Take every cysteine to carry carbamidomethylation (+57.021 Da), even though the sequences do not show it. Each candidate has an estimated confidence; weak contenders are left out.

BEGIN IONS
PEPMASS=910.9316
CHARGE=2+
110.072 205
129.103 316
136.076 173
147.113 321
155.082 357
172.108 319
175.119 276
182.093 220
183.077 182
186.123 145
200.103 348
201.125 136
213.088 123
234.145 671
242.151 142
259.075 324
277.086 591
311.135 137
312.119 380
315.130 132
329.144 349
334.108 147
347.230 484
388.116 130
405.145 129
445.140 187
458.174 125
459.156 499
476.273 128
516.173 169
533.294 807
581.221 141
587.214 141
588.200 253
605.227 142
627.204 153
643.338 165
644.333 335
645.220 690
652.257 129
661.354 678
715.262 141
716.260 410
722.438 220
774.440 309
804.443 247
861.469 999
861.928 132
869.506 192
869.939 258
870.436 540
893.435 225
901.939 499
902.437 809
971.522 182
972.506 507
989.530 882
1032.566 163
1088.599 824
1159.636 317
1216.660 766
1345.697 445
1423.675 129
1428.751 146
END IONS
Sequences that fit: {"QAEM[+15.9949]EGAVQSIQGELSK": "90%"}
Chemical formula: C74H125N21O30S; Calculated monoisotopic mass: 1819.8622 Da; Precursor mass error: -7.4 ppm; Bond coverage: 15 of 16; Neutral mass: 1819.849 Da; Order not shown by the fragments: Q1-A2
What each peak is: y1 (147.113), y2 (234.145), y3 (347.230), y4 (476.273), y5 (533.294), y6 (661.354), y7 (774.440), y8 (861.469), y9 (989.530), y10 (1088.599), y11 (1159.636), y12 (1216.660), y13 (1345.697), b2 (200.103), b3 (329.144), b5 (605.227), y1-H2O (129.103), y6-H2O (643.338), y6-NH3 (644.333), y9-H2O (971.522), y9-NH3 (972.506), b2-H2O (182.093), b2-NH3 (183.077), b3-H2O (311.135), b3-NH3 (312.119), b4-H2O (458.174), b4-NH3 (459.156), b5-H2O (587.214), b5-NH3 (588.200), b6-NH3 (645.220), b7-NH3 (716.260), a2 (172.108), precursor-H2O^2 (901.939), int(SI) (201.125), int(IQ) (242.151), int(EM[+15.9949]-H2O) (259.075), int(EM[+15.9949]) (277.086), int(QGE) (315.130), int(M[+15.9949]EG) (334.108), int(M[+15.9949]EGA) (405.145), precursor-H2O^2 M+1 (902.437)

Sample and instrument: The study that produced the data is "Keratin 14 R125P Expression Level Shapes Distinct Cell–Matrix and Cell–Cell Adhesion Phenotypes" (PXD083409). Organism of origin: Homo sapiens. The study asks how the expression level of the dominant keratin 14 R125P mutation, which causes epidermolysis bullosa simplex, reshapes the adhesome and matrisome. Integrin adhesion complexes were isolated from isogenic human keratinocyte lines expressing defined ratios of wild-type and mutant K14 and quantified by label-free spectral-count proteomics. Peptides were generated by digestion with trypsin. These spectra were measured on Q Exactive HF.